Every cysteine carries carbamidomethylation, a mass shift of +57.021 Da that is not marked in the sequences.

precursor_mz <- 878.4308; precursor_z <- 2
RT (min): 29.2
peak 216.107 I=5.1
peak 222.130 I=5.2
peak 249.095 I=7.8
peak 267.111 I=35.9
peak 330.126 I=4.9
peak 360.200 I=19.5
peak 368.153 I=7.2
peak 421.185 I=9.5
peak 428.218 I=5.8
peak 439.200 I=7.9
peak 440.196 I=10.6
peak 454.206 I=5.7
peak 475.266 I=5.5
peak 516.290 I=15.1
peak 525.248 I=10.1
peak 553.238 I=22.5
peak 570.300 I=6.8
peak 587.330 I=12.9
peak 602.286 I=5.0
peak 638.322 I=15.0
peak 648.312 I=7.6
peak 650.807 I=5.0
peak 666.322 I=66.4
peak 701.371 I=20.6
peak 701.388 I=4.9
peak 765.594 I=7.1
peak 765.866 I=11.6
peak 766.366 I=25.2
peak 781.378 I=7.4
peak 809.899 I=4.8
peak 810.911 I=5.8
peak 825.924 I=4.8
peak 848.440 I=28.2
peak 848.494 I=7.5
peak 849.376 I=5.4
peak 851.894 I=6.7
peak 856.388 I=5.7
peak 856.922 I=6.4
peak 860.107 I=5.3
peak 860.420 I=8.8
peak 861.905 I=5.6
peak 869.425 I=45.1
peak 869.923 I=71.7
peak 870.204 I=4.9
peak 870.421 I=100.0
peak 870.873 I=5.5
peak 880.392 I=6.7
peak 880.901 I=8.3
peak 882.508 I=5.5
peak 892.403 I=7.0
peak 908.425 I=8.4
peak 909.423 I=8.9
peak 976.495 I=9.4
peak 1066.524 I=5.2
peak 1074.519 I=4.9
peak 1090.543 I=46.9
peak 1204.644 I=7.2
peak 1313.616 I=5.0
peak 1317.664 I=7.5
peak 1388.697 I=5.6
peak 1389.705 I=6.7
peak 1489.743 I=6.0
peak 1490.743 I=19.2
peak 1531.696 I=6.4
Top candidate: HETANINQFNAGVANR
Assignment confidence: medium, 75%
Precursor neutral mass: 1754.847 Da
What each peak is: b2-H2O (249.095), b2 (267.111), y3 (360.200), b3 (368.153), b4-H2O (421.185), b4 (439.200), y5 (516.290), b5 (553.238), y6-NH3 (570.300), y6 (587.330), b6-H2O (648.312), b6 (666.322), y7 (701.371), y15++ (809.899), y8 (848.440), prec-H2O++ (869.425), prec-NH3++ (869.923), prec-NH3++ 13C (870.421), b8 (908.425), b8 13C (909.423), y9 (976.495), y10 (1090.543), y12 (1317.664), y13 (1388.697), y13 13C (1389.705), y14 (1489.743)

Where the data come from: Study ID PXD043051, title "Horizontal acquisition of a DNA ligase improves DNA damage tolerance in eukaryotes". The sample analysed here came from Adineta vaga. Conditions of this sample: material: whole animal soluble protein extract. The sample was digested using trypsin. Instrument: timsTOF Pro.